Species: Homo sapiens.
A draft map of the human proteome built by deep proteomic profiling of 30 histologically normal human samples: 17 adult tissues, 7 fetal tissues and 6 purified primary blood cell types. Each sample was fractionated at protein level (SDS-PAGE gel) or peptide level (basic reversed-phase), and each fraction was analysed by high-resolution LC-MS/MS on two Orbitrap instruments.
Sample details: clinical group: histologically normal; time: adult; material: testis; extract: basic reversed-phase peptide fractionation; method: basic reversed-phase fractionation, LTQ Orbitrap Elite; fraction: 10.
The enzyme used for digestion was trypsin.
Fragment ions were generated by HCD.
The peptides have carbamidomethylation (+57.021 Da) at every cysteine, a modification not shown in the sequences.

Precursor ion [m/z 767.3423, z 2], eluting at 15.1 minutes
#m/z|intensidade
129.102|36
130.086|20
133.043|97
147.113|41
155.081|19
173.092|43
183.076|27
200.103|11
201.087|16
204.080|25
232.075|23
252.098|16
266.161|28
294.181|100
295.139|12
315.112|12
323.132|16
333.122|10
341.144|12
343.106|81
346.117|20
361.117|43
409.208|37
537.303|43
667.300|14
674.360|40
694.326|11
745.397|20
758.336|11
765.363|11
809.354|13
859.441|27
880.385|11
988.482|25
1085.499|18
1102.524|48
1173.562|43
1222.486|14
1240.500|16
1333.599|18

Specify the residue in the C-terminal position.
Lysine, i.e. K.

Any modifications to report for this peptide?
No, none to report.

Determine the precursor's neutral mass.
The expression (m/z − 1.00728) × 2 evaluates to 1532.670 Da.

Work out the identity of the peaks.
m/z 129.102: y1-18
m/z 130.086: y1-17
m/z 133.043: imm C(cam)
m/z 147.113: y1
m/z 173.092: a2
m/z 183.076: b2-18
m/z 201.087: b2
m/z 204.080: int. AC-28
m/z 232.075: int. AC
m/z 266.161: int. HK
m/z 294.181: y2
m/z 333.122: a3
m/z 343.106: b3-18
m/z 346.117: int. CAN
m/z 361.117: b3
m/z 409.208: y3
m/z 537.303: y4
m/z 667.300: y11(2+)
m/z 674.360: y5
m/z 745.397: y6
m/z 758.336: precursor-18(2+)
m/z 859.441: y7
m/z 988.482: y8
m/z 1085.499: y9-17
m/z 1102.524: y9
m/z 1173.562: y10
m/z 1222.486: b11-18
m/z 1240.500: b11
m/z 1333.599: y11

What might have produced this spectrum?
EACANENAHKDFK [0.99]

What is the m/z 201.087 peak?
The peak at m/z 201.087 belongs to b2, i.e. the first 2 residues (EA), charge 1+.

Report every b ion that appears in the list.
b2, b3 and b11.

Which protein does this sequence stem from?
RNA-binding protein FXR1 (FXR1, P51114), residues 139 to 151.